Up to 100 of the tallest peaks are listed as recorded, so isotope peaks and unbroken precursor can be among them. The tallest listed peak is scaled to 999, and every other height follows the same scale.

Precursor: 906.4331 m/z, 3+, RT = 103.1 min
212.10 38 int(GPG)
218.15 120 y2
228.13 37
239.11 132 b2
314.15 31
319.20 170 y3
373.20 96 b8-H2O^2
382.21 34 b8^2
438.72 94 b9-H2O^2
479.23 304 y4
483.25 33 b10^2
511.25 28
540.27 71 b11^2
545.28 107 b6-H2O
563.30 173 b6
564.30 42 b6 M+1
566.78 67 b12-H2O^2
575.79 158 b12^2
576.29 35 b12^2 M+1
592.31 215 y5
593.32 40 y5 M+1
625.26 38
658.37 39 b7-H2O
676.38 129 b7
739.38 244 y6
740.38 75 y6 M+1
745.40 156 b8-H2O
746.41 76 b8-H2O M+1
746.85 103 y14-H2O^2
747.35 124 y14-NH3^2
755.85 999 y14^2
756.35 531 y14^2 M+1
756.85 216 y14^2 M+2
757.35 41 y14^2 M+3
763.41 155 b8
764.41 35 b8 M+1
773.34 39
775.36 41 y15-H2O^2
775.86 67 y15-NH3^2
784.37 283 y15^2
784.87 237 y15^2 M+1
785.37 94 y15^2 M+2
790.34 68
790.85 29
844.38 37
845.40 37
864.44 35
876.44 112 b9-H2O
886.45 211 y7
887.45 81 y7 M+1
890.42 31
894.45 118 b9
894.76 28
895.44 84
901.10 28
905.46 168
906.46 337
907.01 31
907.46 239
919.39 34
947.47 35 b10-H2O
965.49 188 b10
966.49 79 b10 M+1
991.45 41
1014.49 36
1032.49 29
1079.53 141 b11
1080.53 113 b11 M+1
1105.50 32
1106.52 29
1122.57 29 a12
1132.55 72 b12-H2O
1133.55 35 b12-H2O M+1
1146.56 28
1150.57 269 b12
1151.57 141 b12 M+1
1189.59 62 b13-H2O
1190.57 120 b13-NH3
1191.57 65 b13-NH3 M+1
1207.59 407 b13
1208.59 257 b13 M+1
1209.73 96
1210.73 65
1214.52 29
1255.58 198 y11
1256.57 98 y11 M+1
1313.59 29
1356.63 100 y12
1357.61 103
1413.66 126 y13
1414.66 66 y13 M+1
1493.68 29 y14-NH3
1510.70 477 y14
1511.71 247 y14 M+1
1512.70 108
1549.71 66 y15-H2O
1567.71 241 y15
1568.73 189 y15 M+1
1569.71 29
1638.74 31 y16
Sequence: HTGPGILSMANAGPGTN(-17.03)GSQFFLC(+57.02)TAK
Est. probability: 0.65
Next best: HTGPGILSMANAGPGTNGSQ(-17.03)FFLC(+57.02)TAK (confidence 0.05); something else (confidence 0.30)

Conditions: The sample is from Nematostella vectensis. Digestion enzyme: trypsin. Acquisition details: instrument Q Exactive, fragmentation HCD.